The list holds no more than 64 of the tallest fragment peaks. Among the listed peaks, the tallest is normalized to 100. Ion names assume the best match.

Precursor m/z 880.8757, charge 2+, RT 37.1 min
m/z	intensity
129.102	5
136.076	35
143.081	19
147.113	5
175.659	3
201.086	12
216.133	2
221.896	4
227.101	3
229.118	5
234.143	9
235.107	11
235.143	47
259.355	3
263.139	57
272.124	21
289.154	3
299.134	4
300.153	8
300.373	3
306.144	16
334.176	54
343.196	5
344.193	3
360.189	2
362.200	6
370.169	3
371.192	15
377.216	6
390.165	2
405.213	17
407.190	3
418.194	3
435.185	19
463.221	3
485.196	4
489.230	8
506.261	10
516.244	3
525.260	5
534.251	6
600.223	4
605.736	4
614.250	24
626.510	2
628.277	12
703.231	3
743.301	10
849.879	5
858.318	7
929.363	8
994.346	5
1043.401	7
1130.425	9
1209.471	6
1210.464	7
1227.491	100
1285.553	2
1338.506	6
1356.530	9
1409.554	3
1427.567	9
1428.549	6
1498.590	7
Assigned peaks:
147.11 → y1+ +K
234.14 → y2+ +S
362.20 → y3+ +Q
525.26 → y4+ +Y
628.28 → y5+ +C
743.30 → y6+ +D
858.32 → y7+ +D
929.36 → y8+ +A
1043.40 → y9+ +N
1130.43 → y10+ +S
1227.49 → y11+ +P
614.25 → y11++
1356.53 → y12+ +E
1427.57 → y13+ +A
1498.59 → y14+ +A
263.14 → b2+ +VY
334.18 → b3+ +A
405.21 → b4+ +A
534.25 → b5+ +E
129.10 → y1-H2O+
216.13 → y2-H2O+
344.19 → y3-H2O+
1209.47 → y11-H2O+
1210.46 → y11-NH3+
605.74 → y11-NH3++
1338.51 → y12-H2O+
1409.55 → y13-H2O+
516.24 → b5-H2O+
235.14 → a2+
377.22 → a4+
506.26 → a5+
143.08 → AA internal
201.09 → AE internal
227.10 → EP internal
235.11 → YA internal
272.12 → AAE internal
299.13 → PSN internal
306.14 → YAA internal
370.17 → PSNA internal
435.19 → YAAE internal
485.20 → PSNAD internal
600.22 → PSNADD internal
136.08 → imm. Y
Candidates: {"VYAAEPSNADDCYQSK": "99%"}
Formula: C74H109N19O29S; Precursor error: +0.5 ppm; Bonds covered: 14 of 15; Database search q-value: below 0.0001; Protein match: Serine racemase (SRR, Q9GZT4); Position in protein: 206-221; Order not shown by the fragments: V1-Y2

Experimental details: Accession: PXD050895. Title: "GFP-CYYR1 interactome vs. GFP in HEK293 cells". Sample: Homo sapiens. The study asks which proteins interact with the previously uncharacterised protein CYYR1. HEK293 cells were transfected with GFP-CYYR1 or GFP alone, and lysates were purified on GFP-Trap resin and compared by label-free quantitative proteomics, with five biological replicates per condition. Sample conditions: strain: HEK293; material: cell lysate; extract: GFP-Trap affinity pull-down. The protease used was trypsin. Instrument: Q Exactive HF-X (fragmentation by HCD).